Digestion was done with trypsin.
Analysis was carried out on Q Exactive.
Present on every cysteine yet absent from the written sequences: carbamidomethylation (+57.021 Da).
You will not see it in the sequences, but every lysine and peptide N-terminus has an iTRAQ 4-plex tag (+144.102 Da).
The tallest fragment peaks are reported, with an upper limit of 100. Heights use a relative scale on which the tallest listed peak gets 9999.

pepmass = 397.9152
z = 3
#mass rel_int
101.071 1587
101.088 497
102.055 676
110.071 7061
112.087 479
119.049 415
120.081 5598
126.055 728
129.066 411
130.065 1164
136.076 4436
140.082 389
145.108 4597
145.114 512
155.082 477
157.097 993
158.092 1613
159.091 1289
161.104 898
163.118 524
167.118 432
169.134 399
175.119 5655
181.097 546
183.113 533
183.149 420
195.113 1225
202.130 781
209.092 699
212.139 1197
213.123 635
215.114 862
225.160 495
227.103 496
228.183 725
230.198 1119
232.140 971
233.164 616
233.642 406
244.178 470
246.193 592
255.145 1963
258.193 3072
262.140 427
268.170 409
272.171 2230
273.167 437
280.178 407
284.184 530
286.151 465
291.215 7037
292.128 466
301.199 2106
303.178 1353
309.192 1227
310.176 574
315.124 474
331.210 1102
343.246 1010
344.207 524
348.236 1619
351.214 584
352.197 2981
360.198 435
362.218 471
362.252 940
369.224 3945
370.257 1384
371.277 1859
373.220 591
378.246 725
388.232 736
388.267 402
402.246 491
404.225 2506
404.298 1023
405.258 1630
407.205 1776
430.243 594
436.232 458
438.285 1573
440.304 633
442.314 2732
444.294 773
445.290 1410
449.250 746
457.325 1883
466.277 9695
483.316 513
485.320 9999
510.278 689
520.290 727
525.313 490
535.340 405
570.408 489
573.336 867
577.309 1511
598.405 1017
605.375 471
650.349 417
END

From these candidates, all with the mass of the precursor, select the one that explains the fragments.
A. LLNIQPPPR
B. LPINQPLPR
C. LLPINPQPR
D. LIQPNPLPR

A
A count of matched b and y ions gives 9 for A, 3 for B, 4 for C and 4 for D.

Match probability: 99%
Annotated peaks: immonium Q (101.071), immonium R-17 (112.087), tag ion (145.108), y1-17 (158.092), y1 (175.119), a1 (230.198), y4(2+) (233.642), y2-17 (255.145), b1 (258.193), y2 (272.171), y3-18 (351.214), y3-17 (352.197), y3 (369.224), b2 (371.277), y4-17 (449.250), a3 (457.325), y4 (466.277), b3 (485.320), a4 (570.408), y5-17 (577.309), b4 (598.405)